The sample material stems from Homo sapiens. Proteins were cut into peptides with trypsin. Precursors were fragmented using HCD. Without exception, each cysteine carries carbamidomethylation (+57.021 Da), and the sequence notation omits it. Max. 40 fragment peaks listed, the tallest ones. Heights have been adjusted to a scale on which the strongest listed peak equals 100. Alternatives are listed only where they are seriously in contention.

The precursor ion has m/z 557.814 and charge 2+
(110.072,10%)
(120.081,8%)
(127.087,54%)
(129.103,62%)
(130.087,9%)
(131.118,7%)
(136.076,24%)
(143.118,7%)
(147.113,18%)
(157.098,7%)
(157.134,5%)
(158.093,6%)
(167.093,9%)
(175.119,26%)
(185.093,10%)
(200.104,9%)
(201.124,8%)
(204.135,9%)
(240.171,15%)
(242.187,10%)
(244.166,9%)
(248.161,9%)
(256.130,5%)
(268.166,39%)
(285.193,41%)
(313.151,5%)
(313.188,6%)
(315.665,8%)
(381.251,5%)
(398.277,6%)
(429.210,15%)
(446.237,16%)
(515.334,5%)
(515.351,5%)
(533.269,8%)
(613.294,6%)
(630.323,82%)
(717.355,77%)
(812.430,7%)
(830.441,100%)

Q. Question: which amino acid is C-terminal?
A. It is arginine (R).

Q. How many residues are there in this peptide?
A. 10 residues long.

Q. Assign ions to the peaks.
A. 175.119: y1+, 446.237: y4+, 533.269: y5+, 630.323: y6+, 315.665: y6++, 717.355: y7+, 830.441: y8+, 157.098: b1+, 285.193: b2+, 398.277: b3+, 158.093: y1-NH3+, 429.210: y4-NH3+, 613.294: y6-NH3+, 812.430: y8-H2O+, 268.166: b2-NH3+, 381.251: b3-NH3+, 129.103: a1+, 185.093: int SP, 201.124: int LS, 242.187: int KL

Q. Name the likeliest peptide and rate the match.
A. [Carbamyl]-LKLSPSPSSR
Certainty: very high, 99%

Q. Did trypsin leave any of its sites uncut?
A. 1 skipped, after K2.

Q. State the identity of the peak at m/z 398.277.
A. The signal at m/z 398.277 is annotated b3+: the first 3 residues (LKL), charge 1+.

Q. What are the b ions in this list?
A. b1, b2 and b3.

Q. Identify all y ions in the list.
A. y1, y4, y5, y6, y7 and y8.